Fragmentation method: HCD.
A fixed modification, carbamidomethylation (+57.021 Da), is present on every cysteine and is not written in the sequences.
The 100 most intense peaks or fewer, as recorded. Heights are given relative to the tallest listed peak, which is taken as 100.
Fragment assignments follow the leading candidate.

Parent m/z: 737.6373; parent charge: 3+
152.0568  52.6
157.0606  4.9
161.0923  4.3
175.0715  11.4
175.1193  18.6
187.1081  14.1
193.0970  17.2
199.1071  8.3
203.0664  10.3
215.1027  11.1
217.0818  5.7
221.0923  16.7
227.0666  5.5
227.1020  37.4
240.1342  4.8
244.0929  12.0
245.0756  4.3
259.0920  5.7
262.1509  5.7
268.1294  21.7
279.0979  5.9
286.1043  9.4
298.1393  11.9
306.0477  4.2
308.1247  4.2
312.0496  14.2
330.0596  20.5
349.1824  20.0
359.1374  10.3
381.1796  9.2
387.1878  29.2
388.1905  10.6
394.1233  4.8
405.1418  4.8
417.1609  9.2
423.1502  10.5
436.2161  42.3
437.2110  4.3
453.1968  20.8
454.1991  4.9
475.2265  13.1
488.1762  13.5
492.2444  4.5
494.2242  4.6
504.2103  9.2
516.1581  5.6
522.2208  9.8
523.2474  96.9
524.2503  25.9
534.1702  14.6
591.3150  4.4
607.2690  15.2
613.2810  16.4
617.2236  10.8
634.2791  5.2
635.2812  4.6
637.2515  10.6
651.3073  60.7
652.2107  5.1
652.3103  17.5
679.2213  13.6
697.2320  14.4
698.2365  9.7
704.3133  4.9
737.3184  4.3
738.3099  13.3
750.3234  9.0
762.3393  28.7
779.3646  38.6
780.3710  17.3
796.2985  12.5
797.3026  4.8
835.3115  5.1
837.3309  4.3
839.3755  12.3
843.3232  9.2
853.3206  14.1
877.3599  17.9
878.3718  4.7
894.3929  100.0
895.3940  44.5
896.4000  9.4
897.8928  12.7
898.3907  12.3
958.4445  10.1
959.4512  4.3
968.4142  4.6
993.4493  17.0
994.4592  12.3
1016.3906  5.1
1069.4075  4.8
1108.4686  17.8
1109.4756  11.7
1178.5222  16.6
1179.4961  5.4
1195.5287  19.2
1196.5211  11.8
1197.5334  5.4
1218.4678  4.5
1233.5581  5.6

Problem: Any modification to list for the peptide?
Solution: None to report.

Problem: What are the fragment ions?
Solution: {"175.1193": "y1", "262.1509": "y2", "349.1824": "y3", "436.2161": "y4", "523.2474": "y5", "651.3073": "y6", "779.3646": "y7", "894.3929": "y8", "993.4493": "y9", "1195.5287": "y11", "839.3755": "y15 2+", "175.0715": "b2", "534.1702": "b5", "697.2320": "b6", "796.2985": "b7", "853.3206": "b8", "1016.3906": "b9", "634.2791": "y6-NH3", "762.3393": "y7-NH3", "381.1796": "y7-H2O 2+", "877.3599": "y8-NH3", "157.0606": "b2-H2O", "286.1043": "b3-H2O", "516.1581": "b5-H2O", "679.2213": "b6-H2O", "835.3115": "b8-H2O", "187.1081": "int DV-CO", "193.0970": "int GY-CO", "203.0664": "int SD", "215.1027": "int DV", "217.0818": "int SE", "221.0923": "int GY", "227.0666": "int ED-H2O", "244.0929": "int DQ", "245.0756": "int ED", "279.0979": "int DY", "308.1247": "int GYS", "394.1233": "int DDY", "417.1609": "int SDVD", "423.1502": "int GYSD", "524.2503": "y5 isotope", "652.3103": "y6 isotope", "698.2365": "b6 isotope", "780.3710": "y7 isotope", "797.3026": "b7 isotope", "895.3940": "y8 isotope", "896.4000": "y8 2nd isotope", "994.4592": "y9 isotope"}

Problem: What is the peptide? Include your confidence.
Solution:
  SSEDDYVGYSDVDQQSSSSR	0.99